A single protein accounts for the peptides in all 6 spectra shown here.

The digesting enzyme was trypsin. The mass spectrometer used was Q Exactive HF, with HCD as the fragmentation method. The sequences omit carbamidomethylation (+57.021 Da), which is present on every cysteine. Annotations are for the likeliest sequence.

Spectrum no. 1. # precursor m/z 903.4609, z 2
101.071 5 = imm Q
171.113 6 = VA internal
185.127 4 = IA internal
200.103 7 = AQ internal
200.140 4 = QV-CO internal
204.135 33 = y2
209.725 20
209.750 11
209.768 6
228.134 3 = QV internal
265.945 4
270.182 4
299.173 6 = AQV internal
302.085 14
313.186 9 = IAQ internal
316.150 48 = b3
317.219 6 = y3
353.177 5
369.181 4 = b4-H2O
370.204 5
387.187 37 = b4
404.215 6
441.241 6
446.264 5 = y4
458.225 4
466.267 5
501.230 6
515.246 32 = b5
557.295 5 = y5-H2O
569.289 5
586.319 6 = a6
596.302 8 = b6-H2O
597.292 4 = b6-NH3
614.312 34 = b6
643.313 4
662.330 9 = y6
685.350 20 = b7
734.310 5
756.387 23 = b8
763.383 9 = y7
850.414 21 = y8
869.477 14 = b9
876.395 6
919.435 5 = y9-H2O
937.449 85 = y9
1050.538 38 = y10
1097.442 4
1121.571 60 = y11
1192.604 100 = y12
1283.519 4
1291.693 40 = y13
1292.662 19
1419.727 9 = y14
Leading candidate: SDIAQVAAISSTSEEIGK
P(correct): 0.99

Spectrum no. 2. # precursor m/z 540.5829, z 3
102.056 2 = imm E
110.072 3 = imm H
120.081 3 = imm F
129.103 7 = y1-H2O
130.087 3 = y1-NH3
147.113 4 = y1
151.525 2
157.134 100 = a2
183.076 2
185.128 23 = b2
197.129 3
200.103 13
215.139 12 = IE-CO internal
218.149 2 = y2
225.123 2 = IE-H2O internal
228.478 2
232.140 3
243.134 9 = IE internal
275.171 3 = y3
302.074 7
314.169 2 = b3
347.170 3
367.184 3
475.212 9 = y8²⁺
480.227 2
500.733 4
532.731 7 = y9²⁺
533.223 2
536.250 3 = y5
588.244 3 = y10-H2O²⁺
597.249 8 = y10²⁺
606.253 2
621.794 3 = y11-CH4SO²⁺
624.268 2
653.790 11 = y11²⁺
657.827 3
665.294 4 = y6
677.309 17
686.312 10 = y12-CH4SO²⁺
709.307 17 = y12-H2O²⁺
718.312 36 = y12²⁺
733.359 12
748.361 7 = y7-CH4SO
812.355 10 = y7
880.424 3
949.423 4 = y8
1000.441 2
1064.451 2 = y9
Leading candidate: AIELEDHFENM[Oxidation]GAK
P(correct): 0.99

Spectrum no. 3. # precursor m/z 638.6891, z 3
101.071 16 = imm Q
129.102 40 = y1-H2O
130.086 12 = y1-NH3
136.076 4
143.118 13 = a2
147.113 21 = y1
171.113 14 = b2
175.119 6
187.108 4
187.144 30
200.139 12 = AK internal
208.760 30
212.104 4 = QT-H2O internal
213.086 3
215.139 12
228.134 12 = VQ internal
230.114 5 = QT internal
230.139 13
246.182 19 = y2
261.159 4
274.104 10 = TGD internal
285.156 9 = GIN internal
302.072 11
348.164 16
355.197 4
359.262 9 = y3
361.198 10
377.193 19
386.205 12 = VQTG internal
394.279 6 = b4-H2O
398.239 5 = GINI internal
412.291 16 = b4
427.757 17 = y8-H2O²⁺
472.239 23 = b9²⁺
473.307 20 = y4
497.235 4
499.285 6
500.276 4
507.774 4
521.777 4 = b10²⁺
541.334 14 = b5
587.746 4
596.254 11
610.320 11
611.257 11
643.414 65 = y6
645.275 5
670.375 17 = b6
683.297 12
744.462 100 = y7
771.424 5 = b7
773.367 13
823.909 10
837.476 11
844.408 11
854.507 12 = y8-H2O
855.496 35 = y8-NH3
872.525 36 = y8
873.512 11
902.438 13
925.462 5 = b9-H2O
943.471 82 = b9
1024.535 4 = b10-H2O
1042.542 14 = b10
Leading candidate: VAKLEETGDVQTGINIVK
P(correct): 0.99

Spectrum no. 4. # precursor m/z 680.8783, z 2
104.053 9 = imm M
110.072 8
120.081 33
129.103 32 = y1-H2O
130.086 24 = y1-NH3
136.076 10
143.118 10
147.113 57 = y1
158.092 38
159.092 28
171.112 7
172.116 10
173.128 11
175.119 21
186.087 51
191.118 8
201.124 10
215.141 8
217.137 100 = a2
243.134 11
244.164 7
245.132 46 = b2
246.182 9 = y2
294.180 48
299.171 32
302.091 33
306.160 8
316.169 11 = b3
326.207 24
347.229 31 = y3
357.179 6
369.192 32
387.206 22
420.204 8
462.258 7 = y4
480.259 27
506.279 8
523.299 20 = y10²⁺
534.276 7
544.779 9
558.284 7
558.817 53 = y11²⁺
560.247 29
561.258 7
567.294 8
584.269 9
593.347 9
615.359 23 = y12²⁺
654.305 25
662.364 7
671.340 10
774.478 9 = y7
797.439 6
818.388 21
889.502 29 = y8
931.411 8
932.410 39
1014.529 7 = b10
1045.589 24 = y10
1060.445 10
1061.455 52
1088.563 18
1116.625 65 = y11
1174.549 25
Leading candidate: MLAGVDKLADTVK
P(correct): 0.99

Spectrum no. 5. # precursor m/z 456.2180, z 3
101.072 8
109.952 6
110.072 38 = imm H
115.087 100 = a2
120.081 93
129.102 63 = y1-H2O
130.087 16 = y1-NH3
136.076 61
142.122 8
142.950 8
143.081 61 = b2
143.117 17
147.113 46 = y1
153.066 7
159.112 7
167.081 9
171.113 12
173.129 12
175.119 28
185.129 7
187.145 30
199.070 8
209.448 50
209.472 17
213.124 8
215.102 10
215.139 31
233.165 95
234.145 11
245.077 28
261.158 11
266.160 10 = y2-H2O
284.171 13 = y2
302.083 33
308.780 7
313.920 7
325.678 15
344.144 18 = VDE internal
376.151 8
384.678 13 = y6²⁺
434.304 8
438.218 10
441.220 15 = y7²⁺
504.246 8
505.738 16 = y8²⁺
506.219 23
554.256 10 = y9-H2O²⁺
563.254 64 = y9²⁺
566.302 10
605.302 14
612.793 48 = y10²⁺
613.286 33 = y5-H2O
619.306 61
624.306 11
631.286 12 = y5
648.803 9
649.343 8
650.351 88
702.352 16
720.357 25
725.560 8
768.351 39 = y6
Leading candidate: AAVDELHEMSHK
P(correct): 0.99

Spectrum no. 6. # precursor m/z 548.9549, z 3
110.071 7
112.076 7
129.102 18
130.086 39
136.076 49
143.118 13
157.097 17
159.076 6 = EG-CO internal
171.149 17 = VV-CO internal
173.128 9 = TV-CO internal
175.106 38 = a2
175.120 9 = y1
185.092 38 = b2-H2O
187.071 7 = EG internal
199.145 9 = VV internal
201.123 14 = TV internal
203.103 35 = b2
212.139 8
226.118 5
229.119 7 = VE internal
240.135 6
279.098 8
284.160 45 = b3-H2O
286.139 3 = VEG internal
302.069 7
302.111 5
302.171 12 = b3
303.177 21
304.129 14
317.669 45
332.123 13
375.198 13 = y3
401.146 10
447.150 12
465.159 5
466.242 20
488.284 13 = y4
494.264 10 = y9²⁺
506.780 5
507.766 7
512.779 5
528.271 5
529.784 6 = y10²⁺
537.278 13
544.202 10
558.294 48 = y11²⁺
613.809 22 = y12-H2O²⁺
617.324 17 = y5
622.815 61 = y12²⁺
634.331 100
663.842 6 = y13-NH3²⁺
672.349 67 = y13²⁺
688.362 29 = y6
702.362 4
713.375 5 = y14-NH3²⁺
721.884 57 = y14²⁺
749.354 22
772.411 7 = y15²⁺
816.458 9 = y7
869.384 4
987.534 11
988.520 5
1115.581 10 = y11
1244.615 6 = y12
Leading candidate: TTVVEGAGNKAEIAER
P(correct): 0.99

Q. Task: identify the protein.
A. Chaperonin GroEL (groEL, A0A3Q8CLF6, Liquorilactobacillus hordei).

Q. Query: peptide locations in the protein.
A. MLAGVDKLADTVK (15-27), AIELEDHFENMGAK (58-71), AAVDELHEMSHK (125-136), SDIAQVAAISSTSEEIGK (141-158), TTVVEGAGNKAEIAER (328-343), VAKLEETGDVQTGINIVK (424-441).

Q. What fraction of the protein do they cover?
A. 91 of 540 residues covered (17%).